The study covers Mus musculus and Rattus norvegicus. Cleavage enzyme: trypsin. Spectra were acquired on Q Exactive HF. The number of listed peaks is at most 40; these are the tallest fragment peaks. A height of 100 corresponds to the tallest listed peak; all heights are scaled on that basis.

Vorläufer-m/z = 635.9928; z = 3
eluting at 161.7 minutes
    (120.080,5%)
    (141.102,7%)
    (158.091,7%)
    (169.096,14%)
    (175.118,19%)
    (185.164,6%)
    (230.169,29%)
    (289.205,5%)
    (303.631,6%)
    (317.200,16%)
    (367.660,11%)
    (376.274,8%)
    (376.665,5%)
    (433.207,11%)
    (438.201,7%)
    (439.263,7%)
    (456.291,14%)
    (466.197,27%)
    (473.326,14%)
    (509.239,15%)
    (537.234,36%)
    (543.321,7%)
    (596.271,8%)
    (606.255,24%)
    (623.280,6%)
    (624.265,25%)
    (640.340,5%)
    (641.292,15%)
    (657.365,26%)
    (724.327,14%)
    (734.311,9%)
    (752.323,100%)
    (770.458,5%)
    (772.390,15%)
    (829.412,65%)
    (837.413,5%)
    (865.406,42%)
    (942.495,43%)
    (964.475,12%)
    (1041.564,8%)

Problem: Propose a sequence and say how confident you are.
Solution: [TMT6plex]-SC[Methylthio]ASQLVLGDNSPALR
Match confidence: 0.99

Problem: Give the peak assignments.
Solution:
141.10	PA-CO internal
158.09	y1-NH3
169.10	PA internal
175.12	y1
230.17	whole tag
289.21	a1
317.20	b1
438.20	a2
439.26	y4-NH3
456.29	y4
466.20	b2
509.24	a3
537.23	b3
543.32	y5
596.27	a4
606.26	b4-H2O
624.27	b4
640.34	y6-NH3
657.37	y6
724.33	a5
734.31	b5-H2O
752.32	b5
772.39	y7
829.41	y8
837.41	a6
865.41	b6
942.50	y9
964.48	b7
1041.56	y10

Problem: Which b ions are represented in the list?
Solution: b1, b2, b3, b4, b5, b6 and b7.

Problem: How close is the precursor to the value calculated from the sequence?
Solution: Compared with the calculated m/z (635.9956), the error amounts to -4.5 ppm.

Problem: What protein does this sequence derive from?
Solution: Aspartate aminotransferase, cytoplasmic (Got1, P13221, Rattus norvegicus), residues 82 to 97.

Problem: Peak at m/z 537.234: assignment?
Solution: What appears at m/z 537.234 is b3, namely the first 3 residues (SCA), charge 1+.